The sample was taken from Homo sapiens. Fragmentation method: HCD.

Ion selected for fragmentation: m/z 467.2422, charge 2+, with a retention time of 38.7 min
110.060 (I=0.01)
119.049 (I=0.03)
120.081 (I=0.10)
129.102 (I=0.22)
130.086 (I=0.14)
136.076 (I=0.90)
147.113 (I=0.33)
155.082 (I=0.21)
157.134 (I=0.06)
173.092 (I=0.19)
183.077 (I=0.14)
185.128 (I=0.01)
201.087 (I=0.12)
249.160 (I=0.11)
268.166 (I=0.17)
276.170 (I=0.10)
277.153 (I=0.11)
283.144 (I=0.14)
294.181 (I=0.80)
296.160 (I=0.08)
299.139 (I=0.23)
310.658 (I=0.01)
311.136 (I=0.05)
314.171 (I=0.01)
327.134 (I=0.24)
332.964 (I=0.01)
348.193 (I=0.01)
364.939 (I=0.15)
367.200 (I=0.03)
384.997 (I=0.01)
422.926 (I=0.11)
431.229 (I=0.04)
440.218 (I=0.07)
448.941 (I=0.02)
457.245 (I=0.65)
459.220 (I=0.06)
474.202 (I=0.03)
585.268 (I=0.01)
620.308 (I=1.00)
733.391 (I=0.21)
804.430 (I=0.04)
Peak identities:
- y4, 620.308
- imm(Y), 136.076
- y2, 294.181
- y3, 457.245
- y1, 147.113
- YY internal, 327.134
- YY-CO internal, 299.139
- y1-H2O, 129.102
- y5, 733.391
- a2, 173.092
- b2-H2O, 183.077
- y1-NH3, 130.086
- b2, 201.087
- y2-NH3, 277.153
- imm(F), 120.081
- y2-H2O, 276.170
- b3-H2O, 296.160
- y3-NH3, 440.218
- b4-H2O, 459.220
- AI-CO internal, 157.134
- y6, 804.430
- YYF internal, 474.202
- y5++, 367.200
- AI internal, 185.128
- b3, 314.171
- AIY internal, 348.193
- y4++, 310.658
Potential peptides:
#1 EAIYYFK - 99%
Mods: none | Calculated monoisotopic mass: 932.4644 Da | Mass error: +5.9 ppm | Share of listed intensity explained: 85% | Backbone bonds with an ion: 6 of 6 | Source protein: Actin-related protein 2/3 complex subunit 3 (ARPC3, O15145) | Taxon: Homo sapiens | Observed mass: 932.470 Da